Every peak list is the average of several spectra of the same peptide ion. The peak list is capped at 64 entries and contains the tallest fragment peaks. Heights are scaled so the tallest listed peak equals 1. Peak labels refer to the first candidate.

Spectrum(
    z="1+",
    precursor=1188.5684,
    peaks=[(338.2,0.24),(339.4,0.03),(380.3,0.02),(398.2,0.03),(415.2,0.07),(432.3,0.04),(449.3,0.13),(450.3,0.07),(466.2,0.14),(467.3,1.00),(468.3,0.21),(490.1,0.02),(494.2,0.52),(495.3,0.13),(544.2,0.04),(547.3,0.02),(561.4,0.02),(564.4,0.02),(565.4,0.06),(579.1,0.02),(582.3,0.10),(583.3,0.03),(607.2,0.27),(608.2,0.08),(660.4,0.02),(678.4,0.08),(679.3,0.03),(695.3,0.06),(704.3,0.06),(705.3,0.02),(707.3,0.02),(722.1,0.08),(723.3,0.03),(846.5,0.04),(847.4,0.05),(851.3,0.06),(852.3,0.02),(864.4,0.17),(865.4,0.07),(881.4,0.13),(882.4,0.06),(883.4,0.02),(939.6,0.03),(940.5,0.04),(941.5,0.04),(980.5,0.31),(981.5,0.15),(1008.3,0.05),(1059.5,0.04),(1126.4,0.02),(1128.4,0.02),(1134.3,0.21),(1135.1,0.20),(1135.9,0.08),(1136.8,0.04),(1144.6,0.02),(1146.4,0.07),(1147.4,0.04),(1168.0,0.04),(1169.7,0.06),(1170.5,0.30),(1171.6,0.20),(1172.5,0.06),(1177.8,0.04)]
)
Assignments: 338.2 (y2); 449.3 (y3-H2O); 466.2 (a4); 467.3 (y3); 468.3 (y3 iso1); 494.2 (b4); 495.3 (b4 iso1); 582.3 (y4); 583.3 (y4 iso1); 607.2 (b5); 608.2 (b5 iso1); 704.3 (b6-H2O); 705.3 (b6-H2O iso1); 864.4 (y6-NH3); 865.4 (y6-NH3 iso1); 881.4 (y6); 882.4 (y6 iso1); 980.5 (y7); 981.5 (y7 iso1); 1170.5 (p-H2O)
Candidate peptides: {"Q[Gln->pyro-Glu]PVWLDEYR": "very high, 99%"}
Mods: cyclisation to pyroglutamate on Q1 | Elemental formula: C56H77N13O16 | Protein's organism: Escherichia coli | Order taken from the database: Q1-P2, Y8-R9

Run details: Taxonomy: Escherichia coli. The experiment used CID for fragmentation. The fragment scans are low resolution (about ±0.5 m/z).